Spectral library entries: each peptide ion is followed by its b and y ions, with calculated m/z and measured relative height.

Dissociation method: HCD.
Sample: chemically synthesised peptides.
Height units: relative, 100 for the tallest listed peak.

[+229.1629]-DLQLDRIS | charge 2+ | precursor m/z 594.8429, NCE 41
1) 106.050 / 6 y1
2) 219.134 / 6 y2
3) 345.197 / 80 b1
4) 375.235 / 68 y3
5) 458.281 / 58 b2
6) 485.780 / 53 b6^2
7) 542.322 / 6 b7^2
8) 603.346 / 16 y5
9) 699.424 / 24 b4
10) 731.405 / 8 y6
11) 814.451 / 90 b5
12) 844.489 / 100 y7

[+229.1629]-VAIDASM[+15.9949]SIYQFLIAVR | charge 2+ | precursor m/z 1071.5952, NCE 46
1) 175.119 / 57 y1
2) 274.187 / 7 y2
3) 329.239 / 100 b1
4) 345.224 / 10 y3
5) 400.276 / 80 b2
6) 458.309 / 7 y4
7) 513.360 / 22 b3
8) 571.393 / 6 y5
9) 628.387 / 67 b4
10) 699.424 / 26 b5
11) 718.461 / 6 y6
12) 786.456 / 23 b6
13) 846.520 / 4 y7
14) 933.491 / 3 b7
15) 1009.583 / 5 y8
16) 1020.523 / 3 b8
17) 1122.667 / 13 y9
18) 1133.607 / 2 b9
19) 1209.699 / 7 y10

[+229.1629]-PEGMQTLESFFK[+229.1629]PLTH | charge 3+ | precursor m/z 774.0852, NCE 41
1) 156.077 / 100 y1
2) 257.124 / 49 y2
3) 370.208 / 4 y3
4) 456.266 / 28 b2
5) 467.261 / 33 y4
6) 513.287 / 52 b3
7) 644.328 / 77 b4
8) 772.386 / 63 b5
9) 824.519 / 10 y5
10) 873.434 / 48 b6
11) 927.497 / 11 b12^2
12) 971.588 / 5 y6
13) 986.518 / 13 b7
14) 1115.560 / 8 b8
15) 1202.592 / 9 b9

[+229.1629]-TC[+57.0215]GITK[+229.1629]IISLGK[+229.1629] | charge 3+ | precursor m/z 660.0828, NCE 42
1) 331.218 / 27 b1
2) 376.276 / 100 y1
3) 430.294 / 9 y6^2
4) 433.297 / 72 y2
5) 491.249 / 11 b2
6) 546.381 / 22 y3
7) 548.270 / 23 b3
8) 560.333 / 79 b6^2
9) 608.923 / 4 y7^2
10) 616.875 / 43 b7^2
11) 633.413 / 74 y4
12) 661.354 / 23 b4
13) 673.418 / 39 b8^2
14) 716.934 / 25 b9^2
15) 744.500 / 7 y10^2
16) 746.497 / 57 y5
17) 762.402 / 18 b5
18) 801.986 / 6 b11^2
19) 824.515 / 12 y11^2
20) 859.581 / 22 y6
21) 1119.660 / 5 b6

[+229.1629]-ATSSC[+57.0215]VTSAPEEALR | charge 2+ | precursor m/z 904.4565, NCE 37
1) 175.119 / 100 y1
2) 288.203 / 9 y2
3) 301.207 / 82 b1
4) 359.240 / 57 y3
5) 402.255 / 42 b2
6) 488.283 / 44 y4
7) 489.287 / 47 b3
8) 576.319 / 23 b4
9) 617.325 / 2 y5
10) 714.378 / 32 y6
11) 785.415 / 16 y7
12) 835.418 / 25 b6
13) 872.447 / 18 y8
14) 936.466 / 21 b7
15) 973.495 / 24 y9
16) 1023.498 / 22 b8
17) 1072.563 / 10 y10
18) 1094.535 / 22 b9
19) 1232.594 / 6 y11
20) 1319.626 / 7 y12
21) 1320.630 / 20 b11
22) 1406.658 / 7 y13
23) 1449.673 / 2 b12
24) 1507.706 / 6 y14
25) 1633.794 / 8 b14

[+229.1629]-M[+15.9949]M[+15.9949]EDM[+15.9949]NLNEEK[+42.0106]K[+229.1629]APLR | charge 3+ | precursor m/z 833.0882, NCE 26
1) 175.119 / 80 y1
2) 377.206 / 38 b1
3) 385.256 / 68 y3
4) 407.279 / 17 y5^2
5) 456.293 / 54 y4
6) 492.332 / 100 y6^2
7) 556.853 / 100 y7^2
8) 621.374 / 17 y8^2
9) 653.284 / 16 b3
10) 678.396 / 27 y9^2
11) 734.938 / 30 y10^2
12) 768.311 / 60 b4
13) 791.959 / 40 y11^2
14) 813.551 / 19 y5
15) 865.477 / 97 y12^2
16) 922.991 / 23 y13^2
17) 983.656 / 13 y6
18) 987.512 / 13 y14^2
19) 1112.699 / 10 y7
20) 1241.741 / 10 y8

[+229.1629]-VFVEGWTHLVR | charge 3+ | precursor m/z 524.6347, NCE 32
1) 175.119 / 23 y1
2) 262.669 / 55 y4^2
3) 274.187 / 19 y2
4) 313.193 / 48 y5^2
5) 329.239 / 17 b1
6) 387.271 / 48 y3
7) 406.232 / 12 y6^2
8) 434.743 / 33 y7^2
9) 476.307 / 52 b2
10) 499.264 / 6 y8^2
11) 524.330 / 100 y4
12) 548.799 / 2 y9^2
13) 575.375 / 52 b3
14) 593.316 / 11 b8^2
15) 622.333 / 3 y10^2
16) 625.378 / 70 y5
17) 649.858 / 5 b9^2
18) 699.393 / 3 b10^2
19) 704.418 / 33 b4
20) 761.440 / 57 b5
21) 811.457 / 8 y6
22) 868.479 / 19 y7
23) 947.519 / 10 b6
24) 997.521 / 8 y8
25) 1048.567 / 9 b7
26) 1096.590 / 1 y9

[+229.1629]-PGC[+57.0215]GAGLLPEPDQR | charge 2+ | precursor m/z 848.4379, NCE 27
1) 175.119 / 6 y1
2) 303.178 / 100 y2
3) 384.244 / 2 b2
4) 515.257 / 28 y4
5) 544.275 / 3 b3
6) 601.297 / 2 b4
7) 672.334 / 4 b5
8) 729.355 / 3 b6
9) 741.353 / 12 y6
10) 842.439 / 12 b7
11) 854.437 / 4 y7
12) 955.523 / 22 b8
13) 1024.542 / 2 y9
14) 1095.579 / 1 y10
15) 1152.601 / 2 y11
16) 1181.619 / 14 b10
17) 1369.653 / 1 y13
18) 1393.698 / 23 b12
19) 1521.757 / 1 b13

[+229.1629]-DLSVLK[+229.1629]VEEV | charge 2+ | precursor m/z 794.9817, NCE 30
1) 345.197 / 37 b1
2) 458.281 / 21 b2
3) 545.313 / 15 b3
4) 557.865 / 53 b6^2
5) 607.400 / 56 b7^2
6) 644.382 / 20 b4
7) 671.921 / 85 b8^2
8) 736.442 / 100 b9^2
9) 757.466 / 17 b5
10) 832.498 / 17 y5
11) 945.582 / 15 y6
12) 1044.650 / 6 y7
13) 1114.724 / 2 b6
14) 1131.682 / 14 y8
15) 1244.766 / 10 y9

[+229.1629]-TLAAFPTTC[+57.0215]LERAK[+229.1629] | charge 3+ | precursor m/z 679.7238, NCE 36
1) 302.211 / 33 y3^2
2) 331.218 / 50 b1
3) 366.732 / 3 y4^2
4) 376.276 / 34 y1
5) 423.274 / 6 y5^2
6) 444.302 / 39 b2
7) 447.313 / 35 y2
8) 503.289 / 4 y6^2
9) 515.339 / 47 b3
10) 553.813 / 6 y7^2
11) 586.376 / 100 b4
12) 603.414 / 7 y3
13) 604.337 / 2 y8^2
14) 652.863 / 71 y9^2
15) 726.398 / 41 y10^2
16) 732.457 / 7 y4
17) 733.445 / 94 b5
18) 761.916 / 37 y11^2
19) 795.929 / 13 b12^2
20) 797.435 / 53 y12^2
21) 830.497 / 3 b6
22) 845.541 / 4 y5
23) 853.977 / 44 y13^2
24) 931.545 / 18 b7
25) 1005.571 / 7 y6
26) 1032.593 / 5 b8
27) 1106.619 / 8 y7
28) 1192.623 / 5 b9
29) 1207.667 / 9 y8
30) 1304.719 / 77 y9
31) 1305.707 / 49 b10
32) 1434.750 / 8 b11
33) 1451.788 / 19 y10
34) 1522.825 / 12 y11
35) 1593.862 / 5 y12
36) 1706.946 / 2 y13

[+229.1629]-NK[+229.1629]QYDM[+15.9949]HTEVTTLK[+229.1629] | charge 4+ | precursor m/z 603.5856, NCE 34
1) 344.213 / 1 b1
2) 351.239 / 1 b2^2
3) 376.276 / 65 y1
4) 415.268 / 5 b3^2
5) 464.576 / 18 b7^3
6) 489.360 / 43 y2
7) 496.800 / 3 b4^2
8) 498.259 / 30 b8^3
9) 541.273 / 61 b9^3
10) 554.314 / 100 b5^2
11) 574.296 / 19 b10^3
12) 579.340 / 4 y8^2
13) 590.407 / 59 y3
14) 607.978 / 7 b11^3
15) 627.831 / 28 b6^2
16) 652.858 / 3 y9^2
17) 691.455 / 78 y4
18) 696.361 / 14 b7^2
19) 746.885 / 3 b8^2
20) 790.524 / 26 y5
21) 811.406 / 7 b9^2
22) 860.940 / 3 b10^2
23) 919.566 / 14 y6
24) 1020.614 / 3 y7